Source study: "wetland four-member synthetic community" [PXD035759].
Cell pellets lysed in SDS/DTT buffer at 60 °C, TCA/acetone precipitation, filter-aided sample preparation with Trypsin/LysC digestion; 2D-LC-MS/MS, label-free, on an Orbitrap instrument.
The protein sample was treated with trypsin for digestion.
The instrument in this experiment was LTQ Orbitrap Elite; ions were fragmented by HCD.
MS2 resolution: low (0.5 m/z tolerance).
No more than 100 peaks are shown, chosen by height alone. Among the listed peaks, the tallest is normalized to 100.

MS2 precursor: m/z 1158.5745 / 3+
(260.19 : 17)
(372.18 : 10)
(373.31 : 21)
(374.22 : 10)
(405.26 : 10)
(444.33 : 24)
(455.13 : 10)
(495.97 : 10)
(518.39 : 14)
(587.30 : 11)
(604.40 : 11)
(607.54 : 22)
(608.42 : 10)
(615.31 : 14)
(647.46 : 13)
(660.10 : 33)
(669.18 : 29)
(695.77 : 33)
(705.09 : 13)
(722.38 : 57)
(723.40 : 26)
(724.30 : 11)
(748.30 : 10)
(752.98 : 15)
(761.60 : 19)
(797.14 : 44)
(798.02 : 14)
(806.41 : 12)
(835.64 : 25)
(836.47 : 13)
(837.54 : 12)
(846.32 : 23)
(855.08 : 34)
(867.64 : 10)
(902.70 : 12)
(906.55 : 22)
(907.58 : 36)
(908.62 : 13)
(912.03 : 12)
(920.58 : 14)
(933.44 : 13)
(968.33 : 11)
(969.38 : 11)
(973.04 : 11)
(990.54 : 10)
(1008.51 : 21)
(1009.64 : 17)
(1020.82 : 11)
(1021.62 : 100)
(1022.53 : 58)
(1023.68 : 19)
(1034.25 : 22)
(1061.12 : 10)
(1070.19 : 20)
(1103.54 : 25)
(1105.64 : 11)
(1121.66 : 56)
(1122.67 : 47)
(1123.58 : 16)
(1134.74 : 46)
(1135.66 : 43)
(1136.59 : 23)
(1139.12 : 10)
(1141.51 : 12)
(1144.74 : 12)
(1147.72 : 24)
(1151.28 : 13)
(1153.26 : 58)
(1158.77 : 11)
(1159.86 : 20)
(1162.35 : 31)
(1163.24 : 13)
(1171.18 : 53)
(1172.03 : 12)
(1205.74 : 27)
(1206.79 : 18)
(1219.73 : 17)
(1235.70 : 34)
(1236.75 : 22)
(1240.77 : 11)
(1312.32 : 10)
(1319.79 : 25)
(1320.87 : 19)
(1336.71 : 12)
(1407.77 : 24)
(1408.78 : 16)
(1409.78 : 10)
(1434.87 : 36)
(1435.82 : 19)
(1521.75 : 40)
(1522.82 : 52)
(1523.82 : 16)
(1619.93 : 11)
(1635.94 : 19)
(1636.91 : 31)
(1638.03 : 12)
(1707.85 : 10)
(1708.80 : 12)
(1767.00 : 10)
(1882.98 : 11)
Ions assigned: {"260.19": "y_2", "373.31": "y_3", "405.26": "b_3", "444.33": "y_4", "518.39": "b_4", "604.40": "a_5", "607.54": "y_5", "608.42": "y_5 iso1", "669.18": "b_12++", "722.38": "y_6", "723.40": "y_6 iso1", "761.60": "b_14++ or y_14++", "797.14": "b_15++", "806.41": "b_7", "835.64": "y_7", "836.47": "y_7 iso1", "906.55": "y_8", "907.58": "b_8", "908.62": "b_8 iso1", "990.54": "b_9-H2O", "1008.51": "b_9", "1009.64": "b_9 iso1", "1020.82": "b_19++", "1021.62": "y_9", "1022.53": "y_9 iso1", "1034.25": "y_19++", "1121.66": "b_10", "1122.67": "b_10 iso1", "1134.74": "y_10", "1205.74": "y_11", "1206.79": "y_11 iso1", "1235.70": "b_11", "1236.75": "b_11 iso1", "1319.79": "y_12", "1320.87": "y_12 iso1", "1336.71": "b_12", "1407.77": "b_13", "1408.78": "b_13 iso1", "1434.87": "y_13", "1435.82": "y_13 iso1", "1521.75": "y_14 or b_14", "1635.94": "y_15", "1707.85": "b_16", "1708.80": "b_16 iso1", "1767.00": "y_16"}
Sequences that fit:
  KYLLNSSTTINTANADMNSDNAIDAIDYALLK, 99%
Mods: none
Formula: C149H241N39O54S
Calculated monoisotopic mass: 3472.7032 Da
Precursor error: -0.4 ppm
Matched intensity: 54%
Cleavages seen: 24 of 31
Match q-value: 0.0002
Protein match: Endoglucanase F (celCCF, P37698)
Protein positions: 684-715
Order not shown by the fragments: K1-L3, N5-S7, N14-A15, N18-S19, L31-K32